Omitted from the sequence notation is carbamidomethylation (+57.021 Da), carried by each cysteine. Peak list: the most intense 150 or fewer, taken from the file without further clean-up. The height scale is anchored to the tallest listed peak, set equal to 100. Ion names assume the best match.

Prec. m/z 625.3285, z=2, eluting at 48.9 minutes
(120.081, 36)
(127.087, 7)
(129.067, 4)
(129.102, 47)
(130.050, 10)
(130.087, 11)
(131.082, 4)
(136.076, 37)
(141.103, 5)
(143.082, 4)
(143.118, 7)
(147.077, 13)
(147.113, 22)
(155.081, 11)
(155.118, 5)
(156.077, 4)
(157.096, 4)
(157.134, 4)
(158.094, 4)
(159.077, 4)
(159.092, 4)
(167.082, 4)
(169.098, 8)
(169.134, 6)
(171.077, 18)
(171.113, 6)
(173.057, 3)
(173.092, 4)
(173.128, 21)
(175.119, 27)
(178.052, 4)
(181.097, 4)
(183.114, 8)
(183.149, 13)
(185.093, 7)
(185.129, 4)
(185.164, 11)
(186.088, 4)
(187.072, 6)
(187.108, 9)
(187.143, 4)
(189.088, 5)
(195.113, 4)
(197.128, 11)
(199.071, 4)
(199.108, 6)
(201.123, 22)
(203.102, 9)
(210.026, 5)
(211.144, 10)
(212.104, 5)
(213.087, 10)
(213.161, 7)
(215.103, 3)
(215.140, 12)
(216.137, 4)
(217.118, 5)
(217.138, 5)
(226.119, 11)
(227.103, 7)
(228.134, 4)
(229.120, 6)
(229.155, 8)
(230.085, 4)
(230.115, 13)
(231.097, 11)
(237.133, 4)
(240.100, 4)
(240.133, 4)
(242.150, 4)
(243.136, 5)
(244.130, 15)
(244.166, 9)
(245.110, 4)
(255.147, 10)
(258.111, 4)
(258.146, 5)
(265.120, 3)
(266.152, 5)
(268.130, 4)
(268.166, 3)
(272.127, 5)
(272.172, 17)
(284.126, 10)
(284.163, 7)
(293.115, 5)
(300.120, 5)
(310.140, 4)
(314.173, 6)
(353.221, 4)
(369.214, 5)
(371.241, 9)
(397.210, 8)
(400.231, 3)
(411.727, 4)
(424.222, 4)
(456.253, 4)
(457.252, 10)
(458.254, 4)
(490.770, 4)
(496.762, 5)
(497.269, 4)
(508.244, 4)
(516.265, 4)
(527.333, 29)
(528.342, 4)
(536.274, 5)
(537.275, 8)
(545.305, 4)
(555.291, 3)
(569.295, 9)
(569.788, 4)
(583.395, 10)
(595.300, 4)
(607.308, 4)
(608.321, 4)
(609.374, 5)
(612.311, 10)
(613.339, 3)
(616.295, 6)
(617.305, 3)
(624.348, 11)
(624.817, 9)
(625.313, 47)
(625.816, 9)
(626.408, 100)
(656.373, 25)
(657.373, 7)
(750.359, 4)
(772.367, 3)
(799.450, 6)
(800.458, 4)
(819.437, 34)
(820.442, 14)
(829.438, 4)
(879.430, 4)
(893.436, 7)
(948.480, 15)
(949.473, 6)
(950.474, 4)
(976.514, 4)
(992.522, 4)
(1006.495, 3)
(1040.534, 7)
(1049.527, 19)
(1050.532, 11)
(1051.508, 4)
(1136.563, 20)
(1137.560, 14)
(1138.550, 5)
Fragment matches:
y1 +R: 175.119
y2 +P: 272.172
y3 +V: 371.241
y5 +GV: 527.333
y6 +E: 656.373
y7 +Y: 819.437
y8 +E: 948.480
y9 +T: 1049.527
y10 +S: 1136.563
b2 +IS: 201.123
y1-NH3: 158.094
y2-NH3: 255.147
y9-H2O++: 516.265
b2-H2O: 183.114
b3-H2O: 284.163
a2: 173.128
internal GVVP: 353.221
imm. Y: 136.076
y5 isotope: 528.342
y6 isotope: 657.373
y7 isotope: 820.442
y9 isotope: 1050.532
y10 isotope: 1137.560
Call: ISTEYEGVVPR (very strong, 99%)
Modifications: none | Elemental formula: C55H88N14O19 | Theoretical neutral mass: 1248.6350 Da | Precursor error: +5.9 ppm | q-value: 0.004 | Protein match: Phospholipid-transporting ATPase (DRS2, A0ABP0D3S3) | Position in protein: 1268-1278 | Precursor neutral mass: 1248.642 Da

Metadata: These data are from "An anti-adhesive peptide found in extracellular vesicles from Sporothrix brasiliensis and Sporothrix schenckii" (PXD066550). Sample: Sporothrix sp. The proteins had been digested by trypsin. Measured on Orbitrap Exploris 480 (HCD).